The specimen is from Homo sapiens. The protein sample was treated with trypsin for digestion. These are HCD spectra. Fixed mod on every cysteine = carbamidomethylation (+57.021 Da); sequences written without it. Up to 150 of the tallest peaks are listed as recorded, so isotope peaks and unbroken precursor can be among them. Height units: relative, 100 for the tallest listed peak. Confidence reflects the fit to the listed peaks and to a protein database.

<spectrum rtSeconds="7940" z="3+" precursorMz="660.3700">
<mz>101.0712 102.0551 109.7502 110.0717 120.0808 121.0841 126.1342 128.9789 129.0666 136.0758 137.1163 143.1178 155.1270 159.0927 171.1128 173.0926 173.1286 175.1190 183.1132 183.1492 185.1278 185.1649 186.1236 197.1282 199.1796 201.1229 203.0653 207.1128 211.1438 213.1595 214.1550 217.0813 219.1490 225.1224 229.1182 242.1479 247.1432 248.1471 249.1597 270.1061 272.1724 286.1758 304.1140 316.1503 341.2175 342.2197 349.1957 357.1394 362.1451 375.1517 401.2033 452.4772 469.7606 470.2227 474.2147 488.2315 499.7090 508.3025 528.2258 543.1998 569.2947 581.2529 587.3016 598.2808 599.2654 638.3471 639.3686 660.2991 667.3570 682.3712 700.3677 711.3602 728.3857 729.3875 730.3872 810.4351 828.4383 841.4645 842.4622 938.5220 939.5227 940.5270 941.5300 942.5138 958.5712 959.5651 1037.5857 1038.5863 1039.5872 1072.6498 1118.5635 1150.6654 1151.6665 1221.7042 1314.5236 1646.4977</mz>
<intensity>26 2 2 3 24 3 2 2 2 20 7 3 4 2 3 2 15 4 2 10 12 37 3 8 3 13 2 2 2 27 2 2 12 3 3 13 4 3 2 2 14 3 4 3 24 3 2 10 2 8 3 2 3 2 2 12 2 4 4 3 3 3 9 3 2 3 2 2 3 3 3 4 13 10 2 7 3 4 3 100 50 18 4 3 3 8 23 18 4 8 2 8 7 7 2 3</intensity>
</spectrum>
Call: VLQLSDTAIVPIGYHVPR with an M+1 precursor
Probability correct: 90%
Also possible: none
Chemical formula: C91H148N24O25
Backbone bonds with an ion: 12 of 17
Neutral mass: 1978.088 Da (M+1 peak)
Ion assignments:
| m/z | ion |
|---|---|
| 175.1190 | y1 |
| 272.1724 | y2 |
| 186.1236 | y3^2 |
| 508.3025 | y4 |
| 728.3857 | y6 |
| 841.4645 | y7 |
| 938.5220 | y8 |
| 469.7606 | y8^2 |
| 1037.5857 | y9 |
| 1150.6654 | y10 |
| 1221.7042 | y11 |
| 213.1595 | b2 |
| 341.2175 | b3 |
| 828.4383 | b8 |
| 711.3602 | y6-NH3 |
| 638.3471 | b6-H2O |
| 810.4351 | b8-H2O |
| 185.1649 | a2 |
| 143.1178 | int. IG-CO |
| 171.1128 | int. IG |
| 173.0926 | int. TA |
| 173.1286 | int. LS-CO |
| 183.1132 | int. LS-H2O |
| 183.1492 | int. PI-CO |
| 185.1278 | int. AI |
| 197.1282 | int. VP |
| 201.1229 | int. LS |
| 203.0653 | int. SD |
| 211.1438 | int. PI |
| 214.1550 | int. LQ-CO |
| 217.0813 | int. DT |
| 242.1479 | int. LQ |
| 286.1758 | int. TAI |
| 304.1140 | int. SDT |
| 316.1503 | int. LSD |
| 375.1517 | int. SDTA |
| 401.2033 | int. DTAI |
| 667.3570 | int. PIGYHV |
| 101.0712 | Q immonium |
| 110.0717 | H immonium |
| 136.0758 | Y immonium |
| 342.2197 | b3+i |
| 729.3875 | y6+i |
| 730.3872 | y6+2i |
| 842.4622 | y7+i |
| 939.5227 | y8+i |
| 940.5270 | y8+2i |
| 941.5300 | y8+3i |
| 1038.5863 | y9+i |
| 1039.5872 | y9+2i |
| 1151.6665 | y10+i |